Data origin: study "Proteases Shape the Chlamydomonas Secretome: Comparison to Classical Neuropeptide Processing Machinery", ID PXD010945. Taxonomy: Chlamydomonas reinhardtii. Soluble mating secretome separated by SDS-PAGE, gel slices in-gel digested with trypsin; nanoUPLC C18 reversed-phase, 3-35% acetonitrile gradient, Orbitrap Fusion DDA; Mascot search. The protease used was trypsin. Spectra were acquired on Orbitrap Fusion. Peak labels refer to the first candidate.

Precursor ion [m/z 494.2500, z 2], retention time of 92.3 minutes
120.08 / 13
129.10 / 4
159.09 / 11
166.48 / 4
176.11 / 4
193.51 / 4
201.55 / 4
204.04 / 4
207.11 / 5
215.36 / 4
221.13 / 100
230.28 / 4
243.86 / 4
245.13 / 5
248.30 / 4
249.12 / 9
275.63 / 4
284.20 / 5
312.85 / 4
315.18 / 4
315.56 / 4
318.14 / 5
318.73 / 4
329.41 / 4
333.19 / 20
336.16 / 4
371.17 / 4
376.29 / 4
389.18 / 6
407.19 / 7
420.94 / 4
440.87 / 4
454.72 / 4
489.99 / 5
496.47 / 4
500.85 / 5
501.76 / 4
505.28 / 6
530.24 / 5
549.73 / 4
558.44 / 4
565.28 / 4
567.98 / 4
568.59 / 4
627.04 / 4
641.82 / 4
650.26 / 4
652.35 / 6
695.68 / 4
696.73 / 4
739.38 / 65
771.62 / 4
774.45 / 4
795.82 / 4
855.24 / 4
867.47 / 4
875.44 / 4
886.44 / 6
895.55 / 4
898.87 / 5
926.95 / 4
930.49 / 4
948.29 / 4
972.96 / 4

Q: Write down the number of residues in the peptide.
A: 8 amino acid residues.

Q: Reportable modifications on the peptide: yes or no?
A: The answer is no.

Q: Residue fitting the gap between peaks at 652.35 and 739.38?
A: The interval measures 87.03 and matches serine (S), residue mass 87.03.

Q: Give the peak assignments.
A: 333.19 y2 | 505.28 y4 | 652.35 y5 | 739.38 y6 | 886.44 y7 | 249.12 b2 | 336.16 b3 | 129.10 y1-H2O | 315.18 y2-H2O | 318.14 b3-H2O | 221.13 a2 | 407.19 internal-SFTA | 120.08 Imm-F | 159.09 Imm-W

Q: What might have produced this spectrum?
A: TFSFTAWK 99%

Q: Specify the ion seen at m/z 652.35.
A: m/z 652.35 is identified as y5, representing the last 5 residues (FTAWK), charge 1+.

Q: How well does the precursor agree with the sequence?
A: The theoretical m/z is 494.2504, which gives an error of -0.7 ppm.

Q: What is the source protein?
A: Aminotransferase class I/classII large domain-containing protein (CHLRE_01g034050v5, A0A2K3E6X1), residues 248 to 255.

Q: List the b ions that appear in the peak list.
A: b2 and b3.